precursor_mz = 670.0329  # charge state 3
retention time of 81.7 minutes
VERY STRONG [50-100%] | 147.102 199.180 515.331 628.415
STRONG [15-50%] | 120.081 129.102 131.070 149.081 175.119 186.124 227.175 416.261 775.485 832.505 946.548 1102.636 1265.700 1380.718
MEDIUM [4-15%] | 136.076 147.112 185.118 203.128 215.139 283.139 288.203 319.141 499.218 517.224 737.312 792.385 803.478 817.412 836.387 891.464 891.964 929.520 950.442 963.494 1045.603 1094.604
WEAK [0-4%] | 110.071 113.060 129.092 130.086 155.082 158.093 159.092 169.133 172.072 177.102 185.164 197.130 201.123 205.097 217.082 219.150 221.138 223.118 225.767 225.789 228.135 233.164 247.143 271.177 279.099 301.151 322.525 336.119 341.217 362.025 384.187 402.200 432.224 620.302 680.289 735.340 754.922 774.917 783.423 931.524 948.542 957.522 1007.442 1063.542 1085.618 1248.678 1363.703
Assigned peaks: a2 = 199.180 | y5 = 628.415 | y4 = 515.331 | y8 = 946.548 | imm F = 120.081 | y7 = 832.505 | b2 = 227.175 | y10 = 1102.636 | y12 = 1380.718 | y3 = 416.261 | y1 = 175.119 | int. GK = 186.124 | y6 = 775.485 | y11 = 1265.700 | y16++ 13C = 891.964 | imm Y = 136.076 | y16++ = 891.464 | y8-NH3 = 929.520 | int. IT = 215.139 | int. NGF = 319.141 | y2 = 288.203 | y10-NH3 = 1085.618 | y14-NH3++ = 774.917 | y11-NH3 = 1248.678 | y14++ = 783.423 | int. TD = 217.082 | int. GF-CO = 177.102 | y13++ = 754.922 | int. DGK = 301.151 | int. NG = 172.072 | int. VQ = 228.135 | y12-NH3 = 1363.703 | int. DY = 279.099 | int. IVQ = 341.217 | int. TDGK = 402.200 | y2-NH3 = 271.177 | y1-NH3 = 158.093 | int. GF = 205.097 | int. DYG = 336.119 | int. NGFI = 432.224 | int. IT-H2O = 197.130
Shortlist:
1. LITDGKDYGVNGFIVQLR, 0.99
Elemental formula: C91H146N24O27; Precursor error: -1.0 ppm; Intensity explained: 66%; Observed mass: 2007.077 Da

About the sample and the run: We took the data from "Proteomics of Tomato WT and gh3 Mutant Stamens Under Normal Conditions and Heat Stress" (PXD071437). Sample origin: Solanum lycopersicum. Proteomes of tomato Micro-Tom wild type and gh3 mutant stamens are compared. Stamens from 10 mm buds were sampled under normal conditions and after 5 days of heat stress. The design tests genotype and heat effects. The sample: strain: Micro-Tom; material: stamens from 10 mm floral buds. The protease here was trypsin. Spectra from Q Exactive.